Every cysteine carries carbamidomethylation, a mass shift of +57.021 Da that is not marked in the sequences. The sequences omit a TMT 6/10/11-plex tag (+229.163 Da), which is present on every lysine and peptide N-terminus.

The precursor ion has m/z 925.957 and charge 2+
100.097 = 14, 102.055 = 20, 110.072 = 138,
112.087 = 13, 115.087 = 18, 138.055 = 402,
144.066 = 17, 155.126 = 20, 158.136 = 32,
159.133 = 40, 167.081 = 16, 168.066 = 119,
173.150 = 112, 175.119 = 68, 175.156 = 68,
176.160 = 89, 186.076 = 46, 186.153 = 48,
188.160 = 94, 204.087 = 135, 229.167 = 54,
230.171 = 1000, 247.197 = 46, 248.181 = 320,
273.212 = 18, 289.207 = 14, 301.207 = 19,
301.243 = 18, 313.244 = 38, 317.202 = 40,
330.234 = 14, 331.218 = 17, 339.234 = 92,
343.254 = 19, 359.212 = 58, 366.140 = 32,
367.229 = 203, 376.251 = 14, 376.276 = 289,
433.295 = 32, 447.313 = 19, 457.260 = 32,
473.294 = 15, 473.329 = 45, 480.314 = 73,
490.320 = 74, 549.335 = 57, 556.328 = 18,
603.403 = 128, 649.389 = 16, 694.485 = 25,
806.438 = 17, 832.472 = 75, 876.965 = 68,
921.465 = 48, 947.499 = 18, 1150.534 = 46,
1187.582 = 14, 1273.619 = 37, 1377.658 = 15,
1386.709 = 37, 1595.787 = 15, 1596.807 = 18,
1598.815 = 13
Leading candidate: HLS(+79.97)QEDNDLNK
Reliability: near certain, 99%
Theoretical neutral mass: 1849.8977 Da
Cleavages seen: 7 of 10
From protein: Coiled-coil domain-containing protein 82 (CCDC82, Q8N4S0)
Organism: Homo sapiens
Stretches of unproven order: S3-E5, N7-D8
Fragment assignments:
102.055: imm E
110.072: imm H
230.171: tag ion
339.234: a1
367.229: b1
376.276: y1
473.294: y2-17
480.314: b2
490.320: y2
549.335: b3-98
603.403: y3
806.438: b5-98
832.472: y5
876.965: prec-98^2+
921.465: b6-98
947.499: y6
1150.534: b8-98
1187.582: y8-17
1273.619: y9-98
1377.658: b10-98
1386.709: y10-98

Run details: The sample was taken from Homo sapiens. Experimental condition: strain: MCF-7; material: cells; mixed conditions: estrogen; estrogen plus rapamycin. Mass spectrometer: Q Exactive.